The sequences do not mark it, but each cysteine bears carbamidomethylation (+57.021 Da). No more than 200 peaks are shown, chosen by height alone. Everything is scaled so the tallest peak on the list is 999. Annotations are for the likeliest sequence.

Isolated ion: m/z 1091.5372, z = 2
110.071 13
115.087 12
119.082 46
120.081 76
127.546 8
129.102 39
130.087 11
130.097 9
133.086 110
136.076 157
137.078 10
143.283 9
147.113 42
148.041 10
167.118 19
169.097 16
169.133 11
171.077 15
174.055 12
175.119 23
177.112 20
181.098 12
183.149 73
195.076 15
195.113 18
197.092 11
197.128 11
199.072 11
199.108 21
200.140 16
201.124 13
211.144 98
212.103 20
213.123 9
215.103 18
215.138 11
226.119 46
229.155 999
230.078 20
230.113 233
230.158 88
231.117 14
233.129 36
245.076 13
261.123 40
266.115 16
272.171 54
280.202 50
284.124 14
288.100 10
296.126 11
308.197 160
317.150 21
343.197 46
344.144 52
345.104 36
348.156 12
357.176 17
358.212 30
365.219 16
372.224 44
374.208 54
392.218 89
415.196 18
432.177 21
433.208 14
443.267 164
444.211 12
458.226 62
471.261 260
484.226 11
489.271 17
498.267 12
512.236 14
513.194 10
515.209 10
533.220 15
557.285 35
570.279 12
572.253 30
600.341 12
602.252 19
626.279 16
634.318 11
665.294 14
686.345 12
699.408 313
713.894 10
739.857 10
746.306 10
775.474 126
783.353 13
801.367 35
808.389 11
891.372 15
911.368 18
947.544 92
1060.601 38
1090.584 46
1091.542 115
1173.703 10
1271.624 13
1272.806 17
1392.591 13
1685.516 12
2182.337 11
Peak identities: y2 = 229.155; y3 = 392.218; y6 = 699.408; b2 = 230.113; b3 = 343.197; b4 = 458.226; b7 = 801.367; y2-18 = 211.144; y3-18 = 374.208; b2-18 = 212.103; b7-18 = 783.353; internal PP-28 = 167.118; internal PT-18 = 181.098; internal PP = 195.113; internal PT = 199.108; internal DV = 215.103; internal YP-28 = 233.129; internal ED = 245.076; internal YP = 261.123; internal PPL = 308.197; internal DVE = 344.144; internal SYP = 348.156; internal QID = 357.176; internal PTFS = 433.208; internal YPPL = 471.261; imm F = 120.081; imm Y = 136.076; imm Y+i = 137.078; y2+i = 230.158; b2+i = 231.117
Sequences that fit:
1) TQIDVEDPTFSSYPPLYPL (confidence 98%)
Modifications: none; Calculated monoisotopic mass: 2181.0518 Da; Share of listed intensity explained: 60%; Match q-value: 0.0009

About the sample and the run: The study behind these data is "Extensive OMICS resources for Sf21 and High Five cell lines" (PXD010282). Organisms in this study: Spodoptera frugiperda and Trichoplusia ni. Conditions of this sample: strain: Sf21; material: cells; extract: tryptic peptides, high pH reversed-phase prefractionated; method: MaxQuant Andromeda peak list, HCD FTMS. The sample was digested using trypsin. Fragments with a clear isotope pattern were recalculated as singly charged ions.